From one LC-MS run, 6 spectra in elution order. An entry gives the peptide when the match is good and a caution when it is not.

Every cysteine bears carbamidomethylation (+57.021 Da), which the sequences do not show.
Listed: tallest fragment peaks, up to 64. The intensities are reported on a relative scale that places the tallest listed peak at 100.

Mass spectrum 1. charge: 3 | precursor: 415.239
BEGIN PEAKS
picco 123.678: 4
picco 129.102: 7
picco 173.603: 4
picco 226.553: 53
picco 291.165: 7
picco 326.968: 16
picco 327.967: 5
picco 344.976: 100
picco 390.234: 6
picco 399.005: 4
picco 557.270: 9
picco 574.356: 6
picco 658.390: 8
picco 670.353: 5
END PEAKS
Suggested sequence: AREEALALVGSK (prob. 90%)
Theoretical neutral mass: 1242.6932 Da
Intensity explained: 17%
Identified fragments: y1-18 (129.102) | y3 (291.165) | y4 (390.234) | b5 (557.270) | y6 (574.356) | b6 (670.353)

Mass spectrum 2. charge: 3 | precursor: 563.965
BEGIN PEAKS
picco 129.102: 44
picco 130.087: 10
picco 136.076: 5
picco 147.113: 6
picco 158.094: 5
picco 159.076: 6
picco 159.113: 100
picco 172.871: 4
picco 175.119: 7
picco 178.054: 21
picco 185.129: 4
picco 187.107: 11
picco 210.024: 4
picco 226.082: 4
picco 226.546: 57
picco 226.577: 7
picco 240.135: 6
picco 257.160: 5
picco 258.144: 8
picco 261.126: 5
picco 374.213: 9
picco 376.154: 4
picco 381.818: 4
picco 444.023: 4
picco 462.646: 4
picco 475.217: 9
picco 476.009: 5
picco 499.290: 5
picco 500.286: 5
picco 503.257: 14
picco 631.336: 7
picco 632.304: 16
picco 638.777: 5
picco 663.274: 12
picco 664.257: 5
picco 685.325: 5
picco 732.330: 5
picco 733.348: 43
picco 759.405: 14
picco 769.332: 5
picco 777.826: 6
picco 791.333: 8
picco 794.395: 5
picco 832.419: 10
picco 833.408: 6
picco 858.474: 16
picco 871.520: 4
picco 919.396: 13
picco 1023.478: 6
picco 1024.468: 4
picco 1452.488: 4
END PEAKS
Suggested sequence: IAAKPYDVVTEEQAR (prob. 99%)
Theoretical neutral mass: 1688.8733 Da
Intensity explained: 27%
Identified fragments: imm(Y) (136.076) | y1-17 (158.094) | y1 (175.119) | b2 (185.129) | y3 (374.213) | int(PYD) (376.154) | int(PYDV) (475.217) | y4 (503.257) | y5 (632.304) | y6 (733.348) | b7 (759.405) | y7 (832.419) | b8 (858.474)

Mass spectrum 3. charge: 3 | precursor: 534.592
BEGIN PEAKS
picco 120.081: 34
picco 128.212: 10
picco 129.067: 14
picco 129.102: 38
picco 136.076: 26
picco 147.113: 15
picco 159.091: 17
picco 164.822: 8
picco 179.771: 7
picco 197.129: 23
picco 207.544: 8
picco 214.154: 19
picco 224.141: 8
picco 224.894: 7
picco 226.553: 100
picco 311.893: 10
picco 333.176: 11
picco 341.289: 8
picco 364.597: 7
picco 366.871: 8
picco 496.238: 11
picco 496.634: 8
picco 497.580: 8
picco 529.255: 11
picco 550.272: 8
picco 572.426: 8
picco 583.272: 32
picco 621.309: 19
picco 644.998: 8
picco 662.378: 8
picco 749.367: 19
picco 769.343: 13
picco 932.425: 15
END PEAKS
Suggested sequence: QIANDKYWSYGEK (prob. 99%)
Theoretical neutral mass: 1600.7522 Da
Intensity explained: 38%
Identified fragments: y1-18 (129.102) | imm(Y) (136.076) | y1 (147.113) | imm(W) (159.091) | a2 (214.154) | b2-18 (224.141) | y3 (333.176) | y4 (496.238) | y5 (583.272) | y6 (769.343) | y7 (932.425)

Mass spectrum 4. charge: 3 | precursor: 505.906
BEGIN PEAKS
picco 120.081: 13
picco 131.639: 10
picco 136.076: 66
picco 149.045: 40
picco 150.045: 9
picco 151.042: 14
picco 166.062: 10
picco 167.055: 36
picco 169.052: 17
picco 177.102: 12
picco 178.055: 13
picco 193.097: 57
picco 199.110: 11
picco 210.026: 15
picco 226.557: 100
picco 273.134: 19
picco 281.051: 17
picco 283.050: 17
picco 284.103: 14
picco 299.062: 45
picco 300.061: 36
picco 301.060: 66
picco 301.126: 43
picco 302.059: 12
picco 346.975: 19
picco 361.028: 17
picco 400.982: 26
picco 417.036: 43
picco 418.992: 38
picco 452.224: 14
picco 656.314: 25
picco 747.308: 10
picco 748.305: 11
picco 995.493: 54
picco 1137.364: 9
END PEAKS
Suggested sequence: GYYHPEIGFNYR (prob. 90%)
Theoretical neutral mass: 1514.6943 Da
Intensity explained: 25%
Identified fragments: imm(F) (120.081) | imm(Y) (136.076) | a2 (193.097) | y3 (452.224) | y5 (656.314) | b6 (747.308) | y8 (995.493)

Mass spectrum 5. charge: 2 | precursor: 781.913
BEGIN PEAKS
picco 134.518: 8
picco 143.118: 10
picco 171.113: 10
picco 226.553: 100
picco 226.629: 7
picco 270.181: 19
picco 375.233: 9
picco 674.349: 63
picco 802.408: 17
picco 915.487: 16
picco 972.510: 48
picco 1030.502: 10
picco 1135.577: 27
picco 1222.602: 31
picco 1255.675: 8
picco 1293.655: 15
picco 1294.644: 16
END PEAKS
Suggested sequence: VGIASYGLQPSDTVR (prob. 99%)
Theoretical neutral mass: 1561.8100 Da
Intensity explained: 64%
Identified fragments: int(GI-28) (143.118) | int(GI) (171.113) | b3 (270.181) | y3 (375.233) | y6 (674.349) | y7 (802.408) | y8 (915.487) | y9 (972.510) | y10 (1135.577) | y11 (1222.602) | y12 (1293.655)

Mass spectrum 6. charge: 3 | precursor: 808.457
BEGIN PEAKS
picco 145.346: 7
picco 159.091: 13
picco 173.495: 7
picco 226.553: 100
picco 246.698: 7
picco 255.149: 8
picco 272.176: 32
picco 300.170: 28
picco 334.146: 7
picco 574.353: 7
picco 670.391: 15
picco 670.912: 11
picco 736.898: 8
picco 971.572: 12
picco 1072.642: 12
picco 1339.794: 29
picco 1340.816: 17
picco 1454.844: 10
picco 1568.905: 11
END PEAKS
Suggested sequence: WLLSQEVIDPGITALNLGKVEK (prob. 60%); or something else (prob. 40%)
Identified fragments: imm(W) (159.091) | a2 (272.176) | b2 (300.170) | y13(2+) (670.391) | y9 (971.572) | y10 (1072.642) | y13 (1339.794) | y14 (1454.844)

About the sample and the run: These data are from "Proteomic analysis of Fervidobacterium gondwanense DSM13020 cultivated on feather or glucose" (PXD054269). Sample source (organism): Fervidobacterium gondwanense DSM 13020. The study asks which enzymes thermophilic Fervidobacterium strains use to degrade feather keratin, comparing cells grown on chicken feather or glucose as sole carbon source. This dataset covers the non-keratinolytic strain F. gondwanense DSM 13020, used as a negative control, with both cellular proteome and exoproteome analysed by label-free shotgun proteomics. Recorded for this sample: strain: DSM 13020; genome: CP126501. The protease here was trypsin. The experiment used Orbitrap Exploris 480 as its mass spectrometer.